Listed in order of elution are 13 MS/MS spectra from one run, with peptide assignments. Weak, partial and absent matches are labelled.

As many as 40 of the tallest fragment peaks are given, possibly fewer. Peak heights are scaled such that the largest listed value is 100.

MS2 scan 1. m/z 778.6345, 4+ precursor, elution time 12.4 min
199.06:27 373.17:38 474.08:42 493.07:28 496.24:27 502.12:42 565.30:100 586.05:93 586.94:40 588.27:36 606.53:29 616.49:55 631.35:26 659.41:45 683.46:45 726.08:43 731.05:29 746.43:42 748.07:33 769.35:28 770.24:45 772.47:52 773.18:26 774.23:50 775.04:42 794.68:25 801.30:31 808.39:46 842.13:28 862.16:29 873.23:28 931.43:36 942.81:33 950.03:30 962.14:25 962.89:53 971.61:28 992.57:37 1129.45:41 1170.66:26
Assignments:
373.17	y3 +PTR
474.08	y4 +T
588.27	y5 +N
659.41	y6 +A
931.43	y9 +ASN
1129.45	y11 +PT
971.61	y21(2+)
496.24	b4
808.39	b7 +PSQ
1170.66	b11
586.05	b11(2+)
842.13	b27(3+)
773.18	y17(2+) or y7
774.23	precursor-H2O(4+)
Proposed sequence: NKPRPSQPPPAPPSN(deam)GSGGGTPTASNANTPTR - probable

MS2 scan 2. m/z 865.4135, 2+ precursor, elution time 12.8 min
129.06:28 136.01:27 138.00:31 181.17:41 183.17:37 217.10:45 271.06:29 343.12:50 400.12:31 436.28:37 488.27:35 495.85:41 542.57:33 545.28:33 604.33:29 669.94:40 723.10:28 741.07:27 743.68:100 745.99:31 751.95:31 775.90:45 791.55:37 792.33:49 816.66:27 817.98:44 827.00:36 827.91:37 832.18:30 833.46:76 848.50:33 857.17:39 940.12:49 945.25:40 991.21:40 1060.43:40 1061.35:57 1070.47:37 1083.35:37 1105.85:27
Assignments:
488.27	y5
945.25	y10
1060.43	y11 +N(deam)
129.06	y1-H2O
271.06	y3-H2O
217.10	a2
Proposed sequence: M(ox)PPASAVN(deam)NSNAAAQAAK - unlikely; alternatively M(ox)PPASAVNNSN(deam)AAAQAAK - unlikely; alternatively M(ox)PPASAVNN(deam)SNAAAQAAK - unlikely

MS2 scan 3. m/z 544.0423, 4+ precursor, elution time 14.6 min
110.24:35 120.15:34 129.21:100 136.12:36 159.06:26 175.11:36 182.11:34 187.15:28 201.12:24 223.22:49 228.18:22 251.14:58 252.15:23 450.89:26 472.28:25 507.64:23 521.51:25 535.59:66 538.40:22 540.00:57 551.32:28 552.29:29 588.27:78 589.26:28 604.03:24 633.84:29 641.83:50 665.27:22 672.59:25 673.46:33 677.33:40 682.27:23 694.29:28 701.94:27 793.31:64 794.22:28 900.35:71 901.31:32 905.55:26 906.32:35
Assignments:
175.11	y1 +R
588.27	y5
507.64	y9(2+)
633.84	y11(2+) +HN(deam)
905.55	y16(2+)
604.03	y16(3+)
641.83	y17(3+) +I
251.14	b2 +HL
552.29	b5 +ITS
665.27	b6 +L
223.22	a2
793.31	b14(2+) or b7
589.26	y5 M+1
Proposed sequence: HLITSLQNHN(deam)GQLKGEVQR - probable

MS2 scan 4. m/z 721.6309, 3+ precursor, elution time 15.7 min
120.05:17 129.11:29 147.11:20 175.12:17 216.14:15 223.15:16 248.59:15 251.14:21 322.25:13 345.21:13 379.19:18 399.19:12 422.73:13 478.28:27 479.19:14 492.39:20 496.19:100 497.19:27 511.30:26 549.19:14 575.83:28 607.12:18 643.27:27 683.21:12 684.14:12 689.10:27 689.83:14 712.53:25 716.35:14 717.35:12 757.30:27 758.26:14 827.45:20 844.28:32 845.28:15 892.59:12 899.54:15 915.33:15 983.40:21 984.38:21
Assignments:
175.12	y1 +R
399.19	y3 +SH
496.19	y4 +P
248.59	y4(2+)
643.27	y5 +F
322.25	y5(2+)
757.30	y6 +N
844.28	y7 +S
422.73	y7(2+)
915.33	y8 +A
251.14	b2 +HL
379.19	b3 +Q
478.28	b4 +V
607.12	b5 +E
511.30	b9-H3PO4(2+)
575.83	b10-H3PO4(2+)
223.15	a2
689.10	precursor-H3PO4(3+)
120.05	imm. F
497.19	y4 M+1
758.26	y6 M+1
845.28	y7 M+1
Proposed sequence: HLQVES(ph)DDDEASNFPSHR - probable

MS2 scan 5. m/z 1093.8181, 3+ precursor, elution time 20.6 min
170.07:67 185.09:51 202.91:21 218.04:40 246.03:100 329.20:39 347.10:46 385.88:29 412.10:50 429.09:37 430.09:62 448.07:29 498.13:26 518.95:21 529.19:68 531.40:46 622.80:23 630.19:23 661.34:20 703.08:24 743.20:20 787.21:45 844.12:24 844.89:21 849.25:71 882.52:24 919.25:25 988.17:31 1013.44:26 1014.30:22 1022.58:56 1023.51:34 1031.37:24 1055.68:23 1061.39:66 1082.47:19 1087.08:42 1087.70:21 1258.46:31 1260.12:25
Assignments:
218.04	y2 +AK
849.25	y8
1061.39	y10 +PD
531.40	y10(2+)
1022.58	y20(2+)
1087.08	y21(2+) +E
1055.68	y30(3+)
246.03	b2 +NM
347.10	b3 +T
1013.44	y20-H2O(2+)
630.19	b6-H2O
743.20	b7-H2O
430.09	b4-H2O or y4-H2O
448.07	b4 or y4
1087.70	precursor-H2O(3+)
Proposed sequence: NMTTVTLDDDEPSEDAGETPVPDSKGEETAK as its M+1 isotope - probable

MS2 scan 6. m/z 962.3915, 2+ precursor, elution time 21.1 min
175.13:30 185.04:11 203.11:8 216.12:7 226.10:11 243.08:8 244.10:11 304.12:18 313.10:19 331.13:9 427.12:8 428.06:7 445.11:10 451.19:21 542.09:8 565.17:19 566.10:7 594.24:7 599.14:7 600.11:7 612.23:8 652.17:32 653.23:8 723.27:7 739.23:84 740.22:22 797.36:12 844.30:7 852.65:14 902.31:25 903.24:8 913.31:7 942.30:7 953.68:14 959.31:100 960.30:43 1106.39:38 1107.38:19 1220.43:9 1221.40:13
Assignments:
175.13	y1 +R
304.12	y2 +E
451.19	y3 +F
565.17	y4 +N
652.17	y5 +S
739.23	y6 +S
902.31	y7 +Y
959.31	y8 +G
1106.39	y9 +F
1220.43	y10 +N
797.36	y14(2+)
203.11	b2 +DS
331.13	b3 +Q
445.11	b4 +N
942.30	y8-NH3
185.04	b2-H2O
313.10	b3-H2O
427.12	b4-H2O
542.09	b5-H2O
599.14	b6-H2O
566.10	y4 M+1
653.23	y5 M+1
740.22	y6 M+1
903.24	y7 M+1
960.30	y8 M+1
1107.38	y9 M+1
Proposed sequence: DSQNN(deam)GSNFGYSSNFER - possible; alternatively DSQNNGSN(deam)FGYSSNFER - unlikely; alternatively DSQNNGSNFGYSSN(deam)FER - unlikely

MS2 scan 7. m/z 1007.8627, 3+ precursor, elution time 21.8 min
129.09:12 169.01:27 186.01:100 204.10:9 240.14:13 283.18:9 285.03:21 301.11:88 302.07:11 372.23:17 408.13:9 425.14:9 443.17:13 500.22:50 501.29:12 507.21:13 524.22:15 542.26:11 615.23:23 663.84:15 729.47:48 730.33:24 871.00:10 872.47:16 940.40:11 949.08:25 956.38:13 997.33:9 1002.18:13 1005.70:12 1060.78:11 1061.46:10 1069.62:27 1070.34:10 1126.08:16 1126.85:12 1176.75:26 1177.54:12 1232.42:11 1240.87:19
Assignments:
204.10	y2 +GK
301.11	y3 +P
372.23	y4 +A
500.22	y6 +GA
615.23	y7 +N(deam)
729.47	y8 +N
956.38	y11 +GAV
871.00	y20(2+)
949.08	y21(2+) +R
1005.70	y22(2+) +L
1069.62	y23(2+) +Q
1126.08	y24(2+) +I
1176.75	y25(2+) +T
1240.87	y26(2+) +Q
186.01	b2 +GQ
285.03	b3 +V
542.26	b6 +GTV
129.09	y1-H2O
283.18	y3-H2O
169.01	b2-NH3
524.22	b6-H2O
425.14	b5-H2O or y5-H2O
443.17	y5 or b5
1002.18	precursor-H2O(3+)
501.29	y6 M+1
730.33	y8 M+1
Proposed sequence: GQVGTVQTIQLRPSLSAGSGQGAVNN(deam)GAAPGK - possible

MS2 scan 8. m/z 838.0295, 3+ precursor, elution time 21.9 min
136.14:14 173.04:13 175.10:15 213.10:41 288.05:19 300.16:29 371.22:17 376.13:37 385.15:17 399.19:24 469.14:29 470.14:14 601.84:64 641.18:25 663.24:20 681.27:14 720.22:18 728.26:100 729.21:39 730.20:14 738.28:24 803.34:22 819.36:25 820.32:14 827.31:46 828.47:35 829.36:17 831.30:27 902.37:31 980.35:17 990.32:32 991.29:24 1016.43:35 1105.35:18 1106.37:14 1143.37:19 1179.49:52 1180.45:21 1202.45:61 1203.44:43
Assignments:
175.10	y1 +R
469.14	y3 +YM
641.18	y5 +GD
728.26	y6 +S
827.31	y7 +V
990.32	y8 +Y
1105.35	y9 +D
1202.45	y10 +P
601.84	y10(2+)
681.27	b6
738.28	b7 +G
288.05	y2-H2O
663.24	b6-H2O
720.22	b7-H2O
819.36	b8-H2O
173.04	a2
136.14	imm. Y
729.21	y6 M+1
820.32	b8-H2O M+1
991.29	y8 M+1
1106.37	y9 M+1
1203.44	y10 M+1
Proposed sequence: EAEHTLGVGDDGQPDYVSGDYMR as its M+1 isotope - probable

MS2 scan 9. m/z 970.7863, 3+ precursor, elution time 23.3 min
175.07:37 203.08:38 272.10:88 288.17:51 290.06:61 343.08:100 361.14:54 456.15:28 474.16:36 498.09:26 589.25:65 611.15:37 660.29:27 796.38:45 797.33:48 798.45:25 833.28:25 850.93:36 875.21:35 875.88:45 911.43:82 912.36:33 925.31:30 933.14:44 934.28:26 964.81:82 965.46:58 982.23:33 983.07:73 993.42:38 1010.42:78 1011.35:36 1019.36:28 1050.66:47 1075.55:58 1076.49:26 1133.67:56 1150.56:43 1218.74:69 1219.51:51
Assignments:
175.07	y1 +R
288.17	y2 +L
589.25	y5 +ATE
660.29	y6 +A
797.33	y7 +H
1050.66	y19(2+)
1150.56	y21(2+) +SL
850.93	y23(3+) +HL
290.06	b2 +EC(cam)
361.14	b3 +A
498.09	b4 +H
611.15	b5 +L
875.21	b24(3+)
343.08	b3-H2O
925.31	b8 or y8
993.42	y18(2+) or b18(2+)
798.45	y7 M+1
Proposed sequence: EC(cam)AHLSLNGASN(deam)DC(cam)TLQLQHAATELR - possible; alternatively EC(cam)AHLSLN(deam)GASNDC(cam)TLQLQHAATELR - unlikely; alternatively EC(cam)AHLSLNGASNDC(cam)TLQ(deam)LQHAATELR - unlikely

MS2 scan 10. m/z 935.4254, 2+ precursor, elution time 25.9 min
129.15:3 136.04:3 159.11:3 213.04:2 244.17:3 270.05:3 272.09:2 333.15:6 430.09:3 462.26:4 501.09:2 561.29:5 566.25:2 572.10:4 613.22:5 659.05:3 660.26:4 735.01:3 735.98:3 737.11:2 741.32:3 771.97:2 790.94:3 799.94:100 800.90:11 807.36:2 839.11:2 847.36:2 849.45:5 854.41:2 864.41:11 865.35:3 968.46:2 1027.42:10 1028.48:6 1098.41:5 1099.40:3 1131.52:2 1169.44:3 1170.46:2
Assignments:
333.15	y3 +GTR
462.26	y4 +E
561.29	y5 +V
660.26	y6 +V
807.36	y7 +F
864.41	y8 +G
1027.42	y9 +Y
1098.41	y10 +A
1169.44	y11 +A
799.94	y15(2+)
849.45	y16(2+) +V
272.09	b3 +GDV
847.36	y8-NH3
244.17	a3
136.04	imm. Y
865.35	y8 M+1
1028.48	y9 M+1
1099.40	y10 M+1
1170.46	y11 M+1
Proposed sequence: GDVPN(deam)GC(cam)AAYGFVVEGTR - probable

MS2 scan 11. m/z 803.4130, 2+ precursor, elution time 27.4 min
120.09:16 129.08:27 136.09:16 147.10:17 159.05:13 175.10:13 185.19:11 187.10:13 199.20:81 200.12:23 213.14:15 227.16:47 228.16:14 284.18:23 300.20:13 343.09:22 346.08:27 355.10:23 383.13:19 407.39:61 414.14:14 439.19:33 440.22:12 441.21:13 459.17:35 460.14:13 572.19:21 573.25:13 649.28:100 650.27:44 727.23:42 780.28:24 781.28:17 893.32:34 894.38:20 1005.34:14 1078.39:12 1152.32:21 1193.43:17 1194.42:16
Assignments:
147.10	y1 +K
439.19	y3 +YE
649.28	y5 +PI
780.28	y6 +M
893.32	y7 +L
1078.39	y9 +GQ
1193.43	y10 +N(deam)
227.16	b2 +IL
284.18	b3 +G
129.08	y1-H2O
199.20	a2
136.09	imm. Y
440.22	y3 M+1
650.27	y5 M+1
894.38	y7 M+1
Proposed sequence: ILGEN(deam)GQLMPIYEK - confident

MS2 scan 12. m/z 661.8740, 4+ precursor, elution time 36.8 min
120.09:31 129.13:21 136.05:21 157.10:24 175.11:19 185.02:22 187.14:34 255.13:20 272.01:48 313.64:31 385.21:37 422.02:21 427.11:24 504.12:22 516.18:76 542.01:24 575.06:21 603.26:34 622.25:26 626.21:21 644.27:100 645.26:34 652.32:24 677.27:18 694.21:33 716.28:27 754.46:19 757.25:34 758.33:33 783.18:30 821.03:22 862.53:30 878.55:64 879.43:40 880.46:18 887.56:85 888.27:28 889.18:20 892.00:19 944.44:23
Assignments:
175.11	y1 +R
272.01	y2 +P
385.21	y3 +L
516.18	y4 +M
644.27	y5 +Q
757.25	y6 +L
694.21	b6
887.56	b16(2+)
944.44	b17(2+) +I
157.10	y1-H2O
255.13	y2-NH3
626.21	y5-H2O
677.27	b6-NH3
821.03	b15-H2O(2+)
878.55	b8 or b16-H2O(2+)
645.26	y5 M+1
Proposed sequence: QAHMLILALIKDPDVDILQMLPR as its M+1 isotope - probable

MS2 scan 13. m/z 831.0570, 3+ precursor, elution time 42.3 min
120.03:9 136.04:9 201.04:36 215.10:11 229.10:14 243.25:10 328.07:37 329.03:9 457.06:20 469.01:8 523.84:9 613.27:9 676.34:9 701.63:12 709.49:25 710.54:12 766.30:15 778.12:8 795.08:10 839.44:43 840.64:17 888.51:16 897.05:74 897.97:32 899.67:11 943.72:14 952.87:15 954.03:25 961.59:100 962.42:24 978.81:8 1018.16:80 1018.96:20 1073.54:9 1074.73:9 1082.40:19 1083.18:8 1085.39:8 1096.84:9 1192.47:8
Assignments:
709.49	y11(2+)
766.30	y12(2+) +I
839.44	y13(2+) +F
897.05	y14(2+) +D
961.59	y15(2+) +E
1018.16	y16(2+) +L
1082.40	y17(2+) +E
328.07	b3 +C(pyrocam)LA
457.06	b4 +E
1073.54	y17-H2O(2+)
229.10	a2 or b4(2+)
120.03	imm. F
Proposed sequence: C(pyrocam)LAELEDFINEVWEDREGRK - possible

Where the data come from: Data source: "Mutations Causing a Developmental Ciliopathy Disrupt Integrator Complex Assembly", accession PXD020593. The study's record names Drosophila melanogaster and Homo sapiens. Conditions of this sample: strain: S2. The protein sample was treated with trypsin for digestion. Spectra from Orbitrap Fusion. Expect fragment mass errors of up to 0.5 m/z.